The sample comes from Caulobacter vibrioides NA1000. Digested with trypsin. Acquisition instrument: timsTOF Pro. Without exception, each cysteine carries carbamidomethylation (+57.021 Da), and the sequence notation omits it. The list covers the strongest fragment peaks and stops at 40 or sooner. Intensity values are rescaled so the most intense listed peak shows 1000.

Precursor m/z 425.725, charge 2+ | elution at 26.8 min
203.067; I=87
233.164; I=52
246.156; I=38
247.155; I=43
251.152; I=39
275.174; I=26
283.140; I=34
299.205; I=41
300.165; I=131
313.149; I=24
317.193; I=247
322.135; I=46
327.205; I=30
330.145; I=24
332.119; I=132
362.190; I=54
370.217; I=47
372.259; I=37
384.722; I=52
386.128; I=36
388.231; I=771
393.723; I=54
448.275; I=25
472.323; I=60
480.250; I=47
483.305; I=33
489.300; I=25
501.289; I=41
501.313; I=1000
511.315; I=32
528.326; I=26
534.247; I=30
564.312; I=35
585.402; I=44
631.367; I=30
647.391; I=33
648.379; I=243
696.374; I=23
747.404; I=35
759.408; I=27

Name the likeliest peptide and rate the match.
DSFLAAAR [confident, 99%]

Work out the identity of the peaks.
203.067 (b2+); 246.156 (y2+); 300.165 (y3-NH3+); 317.193 (y3+); 322.135 (a3+); 332.119 (b3-H2O+); 370.217 (y4-H2O+); 388.231 (y4+); 501.313 (y5+); 534.247 (b5+); 648.379 (y6+)